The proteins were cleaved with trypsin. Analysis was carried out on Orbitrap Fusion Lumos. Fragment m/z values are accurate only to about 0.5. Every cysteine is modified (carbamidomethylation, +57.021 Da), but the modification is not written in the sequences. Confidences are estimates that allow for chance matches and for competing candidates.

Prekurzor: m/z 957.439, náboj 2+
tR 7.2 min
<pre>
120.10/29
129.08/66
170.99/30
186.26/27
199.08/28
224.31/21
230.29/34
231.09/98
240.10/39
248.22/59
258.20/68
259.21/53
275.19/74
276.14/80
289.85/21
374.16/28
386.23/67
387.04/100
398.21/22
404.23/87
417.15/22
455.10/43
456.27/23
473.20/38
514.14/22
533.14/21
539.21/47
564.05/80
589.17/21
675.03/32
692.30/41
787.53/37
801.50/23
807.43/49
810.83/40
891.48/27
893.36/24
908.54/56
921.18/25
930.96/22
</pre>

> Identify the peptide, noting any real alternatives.
QFQSTVETWDQCEKK (0.99)

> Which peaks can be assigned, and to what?
y3 (404.23); b2 (276.14); y2 (275.19); b2-H2O or y2-NH3 (258.20); b3-H2O or y3-H2O (386.23); y1-H2O (129.08); a2 (248.22); y6 (807.43); y5 (692.30); b4-H2O (473.20); imm F (120.10); y14(2+) or a8 (893.36)

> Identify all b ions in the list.
b2.

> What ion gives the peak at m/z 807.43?
For m/z 807.43, the assignment is y6: the last 6 residues (DQCEKK), charge 1+.